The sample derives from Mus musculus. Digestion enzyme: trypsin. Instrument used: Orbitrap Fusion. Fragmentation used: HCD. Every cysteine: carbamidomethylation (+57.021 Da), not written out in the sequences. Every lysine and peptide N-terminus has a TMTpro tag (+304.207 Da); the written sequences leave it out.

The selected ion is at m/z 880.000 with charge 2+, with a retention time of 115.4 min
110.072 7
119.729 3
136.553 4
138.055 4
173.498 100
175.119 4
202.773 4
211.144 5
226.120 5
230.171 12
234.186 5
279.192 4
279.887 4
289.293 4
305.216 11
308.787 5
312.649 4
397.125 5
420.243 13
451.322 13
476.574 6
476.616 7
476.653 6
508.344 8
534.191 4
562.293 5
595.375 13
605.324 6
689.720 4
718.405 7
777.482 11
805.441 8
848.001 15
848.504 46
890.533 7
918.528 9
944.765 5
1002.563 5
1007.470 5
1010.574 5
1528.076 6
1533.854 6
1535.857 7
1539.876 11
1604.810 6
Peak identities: 305.22 (intact tag), 420.24 (b1), 451.32 (y1), 508.34 (y2), 595.38 (y3), 605.32 (b3), 718.41 (b4), 777.48 (y5-CH4SO), 805.44 (b5), 848.00 (prec-CH4SO++), 890.53 (a6), 918.53 (b6)
Top candidate: DQGLSIM[Oxidation]VSGK - very high, 99%
PTMs: oxidation on M7
Elemental formula: C63[13C]14H133N15[15N]4O24S
Monoisotopic mass: 1757.9843 Da
Source protein: Vigilin (Hdlbp, Q8VDJ3)
Residues: 122-132
Protein's organism: Mus musculus
Precursor neutral mass: 1757.985 Da
Residues the ladder does not order: Q2-G3, M7-V8